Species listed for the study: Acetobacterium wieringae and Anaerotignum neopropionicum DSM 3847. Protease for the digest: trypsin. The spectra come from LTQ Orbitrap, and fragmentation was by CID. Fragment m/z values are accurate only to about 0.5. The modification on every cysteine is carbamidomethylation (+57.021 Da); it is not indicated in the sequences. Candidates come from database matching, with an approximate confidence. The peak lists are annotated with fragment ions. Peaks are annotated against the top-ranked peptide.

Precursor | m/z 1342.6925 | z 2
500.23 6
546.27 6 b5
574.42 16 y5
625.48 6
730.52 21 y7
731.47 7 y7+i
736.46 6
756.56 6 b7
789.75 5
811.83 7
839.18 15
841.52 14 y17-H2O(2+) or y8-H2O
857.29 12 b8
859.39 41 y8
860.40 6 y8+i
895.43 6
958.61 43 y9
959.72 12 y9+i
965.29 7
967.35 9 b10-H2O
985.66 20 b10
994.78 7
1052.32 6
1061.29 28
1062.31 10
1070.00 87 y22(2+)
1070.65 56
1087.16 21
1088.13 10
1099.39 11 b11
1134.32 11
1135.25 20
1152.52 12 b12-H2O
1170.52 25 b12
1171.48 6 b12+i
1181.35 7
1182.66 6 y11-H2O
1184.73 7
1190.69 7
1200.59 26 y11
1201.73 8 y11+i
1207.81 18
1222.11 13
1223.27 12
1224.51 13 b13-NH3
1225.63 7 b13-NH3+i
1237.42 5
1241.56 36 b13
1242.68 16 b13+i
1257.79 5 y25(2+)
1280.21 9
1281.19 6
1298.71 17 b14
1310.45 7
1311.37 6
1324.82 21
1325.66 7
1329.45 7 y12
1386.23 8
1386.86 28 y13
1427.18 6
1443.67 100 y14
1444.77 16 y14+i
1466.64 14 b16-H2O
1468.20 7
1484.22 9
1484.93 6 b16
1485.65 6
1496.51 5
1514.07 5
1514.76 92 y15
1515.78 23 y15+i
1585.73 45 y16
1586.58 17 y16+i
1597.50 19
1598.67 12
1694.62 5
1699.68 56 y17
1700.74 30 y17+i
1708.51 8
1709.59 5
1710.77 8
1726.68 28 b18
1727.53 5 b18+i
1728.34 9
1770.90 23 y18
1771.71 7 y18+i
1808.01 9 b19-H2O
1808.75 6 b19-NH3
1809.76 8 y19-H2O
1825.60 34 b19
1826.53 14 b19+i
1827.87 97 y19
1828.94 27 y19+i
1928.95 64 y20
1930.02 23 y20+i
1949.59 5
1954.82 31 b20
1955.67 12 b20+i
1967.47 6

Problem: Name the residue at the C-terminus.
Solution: Lysine, written K.

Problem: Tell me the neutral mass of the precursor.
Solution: The neutral mass is 2683.370 Da, from (m/z − 1.00728) × 2.

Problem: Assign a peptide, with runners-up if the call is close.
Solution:
#1 IGVFEPLTGANAAGGELEVEGVELANK, probability 99%